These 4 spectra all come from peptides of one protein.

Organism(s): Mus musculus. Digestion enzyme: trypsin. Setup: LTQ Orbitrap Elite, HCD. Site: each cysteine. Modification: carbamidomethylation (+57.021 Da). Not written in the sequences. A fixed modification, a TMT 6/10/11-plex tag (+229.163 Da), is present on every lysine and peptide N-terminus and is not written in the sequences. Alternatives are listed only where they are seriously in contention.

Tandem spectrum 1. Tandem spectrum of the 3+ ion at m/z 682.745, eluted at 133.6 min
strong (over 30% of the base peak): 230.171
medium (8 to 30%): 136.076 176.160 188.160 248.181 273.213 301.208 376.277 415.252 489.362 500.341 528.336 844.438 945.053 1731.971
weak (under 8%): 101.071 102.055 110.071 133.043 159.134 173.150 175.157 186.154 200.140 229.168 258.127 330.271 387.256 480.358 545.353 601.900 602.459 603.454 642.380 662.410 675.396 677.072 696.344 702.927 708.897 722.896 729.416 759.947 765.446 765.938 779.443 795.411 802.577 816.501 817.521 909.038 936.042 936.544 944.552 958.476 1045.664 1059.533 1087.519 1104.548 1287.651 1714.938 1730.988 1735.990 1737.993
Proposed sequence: ANINSDNEKIIK
P(correct): 99%
Other candidates: none
Peaks accounted for:
102.06 imm E
230.17 cleaved tag
273.21 a1
301.21 b1
376.28 y1
387.26 a2
415.25 b2
480.36 y4^2+
489.36 y2
500.34 a3
528.34 b3
601.90 y6^2+
642.38 b4
677.07 parent-NH3^3+
702.93 y8^2+
722.90 b9^2+
729.42 b5
759.95 y9^2+
779.44 b10^2+
816.50 y10^2+
844.44 b6
958.48 b7
1059.53 a8
1087.52 b8

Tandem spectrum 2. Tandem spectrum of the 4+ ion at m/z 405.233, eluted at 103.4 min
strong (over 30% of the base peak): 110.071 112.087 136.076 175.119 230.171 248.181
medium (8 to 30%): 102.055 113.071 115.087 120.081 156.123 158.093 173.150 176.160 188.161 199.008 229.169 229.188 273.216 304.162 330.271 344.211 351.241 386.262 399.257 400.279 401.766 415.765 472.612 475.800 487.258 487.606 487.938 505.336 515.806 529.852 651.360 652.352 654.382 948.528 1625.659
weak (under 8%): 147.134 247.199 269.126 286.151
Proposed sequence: NKEAERQER
P(correct): 99%
Other candidates: none
Peaks accounted for:
102.06 imm E
112.09 imm R-NH3
158.09 y1-NH3
175.12 y1
230.17 cleaved tag
286.15 y2-H2O
304.16 y2
344.21 b1
351.24 b2^2+
415.77 b3^2+
515.81 b5^2+

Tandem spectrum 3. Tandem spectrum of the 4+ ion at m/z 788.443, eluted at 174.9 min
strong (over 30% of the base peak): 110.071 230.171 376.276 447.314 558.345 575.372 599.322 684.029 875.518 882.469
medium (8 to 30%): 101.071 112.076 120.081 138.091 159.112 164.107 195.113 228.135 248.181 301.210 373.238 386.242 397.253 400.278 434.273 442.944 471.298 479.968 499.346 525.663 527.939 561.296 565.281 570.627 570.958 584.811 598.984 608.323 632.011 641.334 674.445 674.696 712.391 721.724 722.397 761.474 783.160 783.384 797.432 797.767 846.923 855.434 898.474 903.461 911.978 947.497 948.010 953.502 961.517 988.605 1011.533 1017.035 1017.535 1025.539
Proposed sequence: AVVHMDERREEQIVQLLNSVQAK
P(correct): 99%
Other candidates: none
Peaks accounted for:
101.07 imm Q
110.07 imm H
228.14 int(VQ)
230.17 cleaved tag
301.21 b1
376.28 y1
400.28 b2
447.31 y2
499.35 b3
527.94 b11^3+
558.35 y3-NH3
570.63 b12^3+
570.96 b12^3+ isotope
575.37 y3
608.32 b13^3+
674.45 y4
684.03 b15^3+
721.72 b16^3+
761.47 y5
797.43 b18^3+
797.77 b18^3+ isotope
846.92 b12-NH3^2+
855.43 b12^2+
875.52 y6
882.47 b6
903.46 b13-NH3^2+
911.98 b13^2+
961.52 b14^2+
988.61 y7
1017.04 b15-NH3^2+
1017.54 b15-NH3^2+ isotope
1025.54 b15^2+

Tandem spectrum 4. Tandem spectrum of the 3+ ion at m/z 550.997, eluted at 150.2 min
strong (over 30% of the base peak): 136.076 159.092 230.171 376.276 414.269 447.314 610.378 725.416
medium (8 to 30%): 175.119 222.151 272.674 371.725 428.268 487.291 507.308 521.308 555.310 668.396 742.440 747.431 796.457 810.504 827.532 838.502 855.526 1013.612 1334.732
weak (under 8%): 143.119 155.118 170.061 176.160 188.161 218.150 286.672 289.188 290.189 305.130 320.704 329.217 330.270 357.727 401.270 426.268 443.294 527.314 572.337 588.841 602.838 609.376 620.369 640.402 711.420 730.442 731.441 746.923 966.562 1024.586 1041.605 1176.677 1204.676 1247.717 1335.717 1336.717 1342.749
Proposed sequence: GREIGLWYAK
P(correct): 99%
Other candidates: none
Peaks accounted for:
136.08 imm Y
159.09 imm W
222.15 b2^2+
230.17 cleaved tag
286.67 b3^2+
371.73 b5^2+
376.28 y1
426.27 b2-NH3
428.27 b6^2+
443.29 b2
447.31 y2
521.31 b7^2+
555.31 b3-NH3
572.34 b3
602.84 b8^2+
610.38 y3
668.40 b4-NH3
725.42 b5-NH3
742.44 b5
796.46 y4
827.53 a6
838.50 b6-NH3
855.53 b6
966.56 y6
1013.61 a7
1024.59 b7-NH3
1041.61 b7
1176.68 a8
1204.68 b8

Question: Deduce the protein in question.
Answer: ATP-dependent DNA/RNA helicase DHX36 (Dhx36, Q8VHK9).

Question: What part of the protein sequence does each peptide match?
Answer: GREIGLWYAK (52-61), NKEAERQER (67-75), AVVHMDERREEQIVQLLNSVQAK (76-98), ANINSDNEKIIK (814-825).

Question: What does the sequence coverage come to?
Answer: They cover 5% of the protein, 54 of its 1001 residues.